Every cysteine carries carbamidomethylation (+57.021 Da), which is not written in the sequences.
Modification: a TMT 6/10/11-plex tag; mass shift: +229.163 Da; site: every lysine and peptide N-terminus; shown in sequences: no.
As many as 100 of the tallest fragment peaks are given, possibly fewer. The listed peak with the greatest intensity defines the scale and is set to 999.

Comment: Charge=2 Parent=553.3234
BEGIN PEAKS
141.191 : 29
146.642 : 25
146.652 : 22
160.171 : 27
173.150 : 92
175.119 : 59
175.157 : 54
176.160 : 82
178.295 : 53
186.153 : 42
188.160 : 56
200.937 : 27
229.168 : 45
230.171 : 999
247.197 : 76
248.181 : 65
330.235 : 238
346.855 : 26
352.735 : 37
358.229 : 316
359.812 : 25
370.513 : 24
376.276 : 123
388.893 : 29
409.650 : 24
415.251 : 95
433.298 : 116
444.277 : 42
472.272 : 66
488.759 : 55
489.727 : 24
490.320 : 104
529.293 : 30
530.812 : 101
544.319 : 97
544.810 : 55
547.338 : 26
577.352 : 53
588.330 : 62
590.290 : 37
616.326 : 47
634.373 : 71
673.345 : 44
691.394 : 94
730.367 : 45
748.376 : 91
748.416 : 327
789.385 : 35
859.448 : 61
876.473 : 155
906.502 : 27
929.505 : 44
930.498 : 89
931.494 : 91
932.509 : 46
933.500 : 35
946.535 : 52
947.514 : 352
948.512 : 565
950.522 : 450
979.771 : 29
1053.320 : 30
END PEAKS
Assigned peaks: 376.276: y1; 433.298: y2; 490.320: y3; 577.352: y4; 634.373: y5; 691.394: y6; 748.416: y7; 358.229: b1; 415.251: b2; 472.272: b3; 529.293: b4; 616.326: b5; 673.345: b6; 730.367: b7; 330.235: a1; 444.277: a3; 588.330: a5; 544.319: precursor-H2O^2; 544.810: precursor-NH3^2; 230.171: whole tag
Best candidate: QGGGSGGK 99%
Precursor mass error: +2.6 ppm | Share of listed intensity explained: 48% | Cleavages seen: 7 of 7 | Protein's organism: Mus musculus | Observed mass: 1104.632 Da | Order taken from the database: none

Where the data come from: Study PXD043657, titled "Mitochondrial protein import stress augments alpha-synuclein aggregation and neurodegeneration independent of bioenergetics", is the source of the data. Sample from Mus musculus. Recorded for this sample: material: spinal cord, Triton X-100 insoluble fraction; extract: 0.5% Triton X-100 insoluble fraction. Enzyme used for proteolysis: trypsin. The spectra were recorded on Orbitrap Fusion Lumos.